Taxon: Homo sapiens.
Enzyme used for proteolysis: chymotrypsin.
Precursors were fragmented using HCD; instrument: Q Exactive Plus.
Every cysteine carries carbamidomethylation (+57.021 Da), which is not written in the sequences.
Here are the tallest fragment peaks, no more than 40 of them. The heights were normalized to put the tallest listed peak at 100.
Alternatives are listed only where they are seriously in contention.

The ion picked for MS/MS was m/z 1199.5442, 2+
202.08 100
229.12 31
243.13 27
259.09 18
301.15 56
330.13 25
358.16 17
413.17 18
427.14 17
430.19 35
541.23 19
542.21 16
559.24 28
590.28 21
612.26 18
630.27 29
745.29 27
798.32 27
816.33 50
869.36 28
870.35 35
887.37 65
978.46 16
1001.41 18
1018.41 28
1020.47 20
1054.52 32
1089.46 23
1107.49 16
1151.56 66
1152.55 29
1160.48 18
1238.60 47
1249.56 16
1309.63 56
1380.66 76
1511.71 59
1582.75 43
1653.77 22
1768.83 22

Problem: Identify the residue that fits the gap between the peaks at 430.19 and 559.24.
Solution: A residue mass of 129.04, that of glutamate (E), matches the observed gap of 129.05.

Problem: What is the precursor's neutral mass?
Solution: That works out to 2397.074 Da: (m/z − 1.00728) × 2.

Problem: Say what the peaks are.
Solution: 202.08 b2, 1380.66 y14, 1151.56 y11, 887.37 b9, 1511.71 y15, 1309.63 y13, 301.15 b3, 816.33 b8, 1238.60 y12, 1582.75 y16, 870.35 b9-NH3, 430.19 b4, 1054.52 y10, 229.12 VE internal, 630.27 b6, 1018.41 b10, 869.36 b9-H2O, 559.24 b5, 745.29 b7, 243.13 y2-H2O, 798.32 b8-H2O, 330.13 EEA internal, 1089.46 b11, 1768.83 y18, 541.23 b5-H2O, 612.26 b6-H2O, 259.09 EE internal, 1160.48 b12, 413.17 b4-NH3, 358.16 VEE internal, 542.21 b5-NH3

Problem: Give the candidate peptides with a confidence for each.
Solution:
  SNVEEADAAMAASPHAVDGNTVEL, 99%

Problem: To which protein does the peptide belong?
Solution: Heterogeneous nuclear ribonucleoprotein A0 (HNRNPA0, Q13151), residues 56 to 79.

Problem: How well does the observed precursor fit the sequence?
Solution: The expected m/z is 1199.5450, making the error -0.7 ppm.